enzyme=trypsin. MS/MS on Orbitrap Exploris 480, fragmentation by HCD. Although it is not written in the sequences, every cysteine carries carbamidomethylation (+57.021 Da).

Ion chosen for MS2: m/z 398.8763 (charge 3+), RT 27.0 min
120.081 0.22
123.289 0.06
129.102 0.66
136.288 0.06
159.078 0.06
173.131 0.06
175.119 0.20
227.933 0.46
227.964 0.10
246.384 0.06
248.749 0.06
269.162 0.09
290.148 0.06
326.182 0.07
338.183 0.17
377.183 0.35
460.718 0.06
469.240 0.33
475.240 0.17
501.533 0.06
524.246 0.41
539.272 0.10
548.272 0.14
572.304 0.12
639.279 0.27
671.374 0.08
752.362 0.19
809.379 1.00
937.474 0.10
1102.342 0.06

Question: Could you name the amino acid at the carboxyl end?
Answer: Arginine, symbol R.

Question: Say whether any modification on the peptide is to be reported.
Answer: No, none.

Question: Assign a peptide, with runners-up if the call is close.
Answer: VGTKGLDFSDR
Conf.: 99%

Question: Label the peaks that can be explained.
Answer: {"120.081": "Imm-F", "129.102": "a2", "159.078": "int GT", "175.119": "y1", "290.148": "y2", "377.183": "y3", "469.240": "y8²⁺", "524.246": "y4", "539.272": "y10-H2O²⁺", "548.272": "y10²⁺", "639.279": "y5", "671.374": "b7", "752.362": "y6", "809.379": "y7", "937.474": "y8"}

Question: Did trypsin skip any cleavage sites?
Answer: Number missed: 1, directly after K4.

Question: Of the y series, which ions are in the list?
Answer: y1, y2, y3, y4, y5, y6, y7, y8 and y10.